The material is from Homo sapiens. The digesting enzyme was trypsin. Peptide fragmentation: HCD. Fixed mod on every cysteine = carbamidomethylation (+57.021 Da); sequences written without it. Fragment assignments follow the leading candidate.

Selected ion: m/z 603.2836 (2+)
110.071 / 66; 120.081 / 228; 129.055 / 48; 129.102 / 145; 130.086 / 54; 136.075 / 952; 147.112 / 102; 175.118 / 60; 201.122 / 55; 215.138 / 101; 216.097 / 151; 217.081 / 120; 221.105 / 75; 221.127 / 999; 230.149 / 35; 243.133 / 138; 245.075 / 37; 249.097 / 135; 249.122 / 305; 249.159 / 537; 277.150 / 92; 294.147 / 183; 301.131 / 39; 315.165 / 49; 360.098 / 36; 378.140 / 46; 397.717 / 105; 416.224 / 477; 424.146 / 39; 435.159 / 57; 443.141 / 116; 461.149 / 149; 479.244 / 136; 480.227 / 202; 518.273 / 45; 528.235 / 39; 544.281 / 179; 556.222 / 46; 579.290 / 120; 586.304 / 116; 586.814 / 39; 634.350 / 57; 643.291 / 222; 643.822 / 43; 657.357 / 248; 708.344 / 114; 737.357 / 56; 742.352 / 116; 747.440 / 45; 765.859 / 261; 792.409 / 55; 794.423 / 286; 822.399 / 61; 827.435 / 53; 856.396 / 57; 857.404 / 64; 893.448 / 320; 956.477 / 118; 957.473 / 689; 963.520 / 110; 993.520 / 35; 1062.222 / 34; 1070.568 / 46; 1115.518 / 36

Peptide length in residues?
Residue count: 9.

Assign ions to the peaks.
y1 +K (147.112), y2 +M[Oxidation] (294.147), y3 +W (480.227), y4 +Y (643.291), y5 +V (742.352), y6 +N (856.396), b2 +TF (249.122), y1-H2O (129.102), y1-NH3 (130.086), y2-CH4SO (230.149), y4-CH4SO (579.290), y7-CH4SO (893.448), b6-H2O (708.344), a2 (221.127), internal-TNV (315.165), immonium F (120.081), immonium Y (136.075)

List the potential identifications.
TFTNVYWM[Oxidation]K
Estimated confidence: 0.99
Lower-ranked matches: none in contention

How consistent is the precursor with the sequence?
The calculated value is m/z 603.2866, and the resulting error is -5.0 ppm.

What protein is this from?
Peptide deformylase, mitochondrial (PDF, Q9HBH1), residues 232 to 240.

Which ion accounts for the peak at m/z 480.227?
Assignment for m/z 480.227: y3, i.e. the last 3 residues (WMK), charge 1+.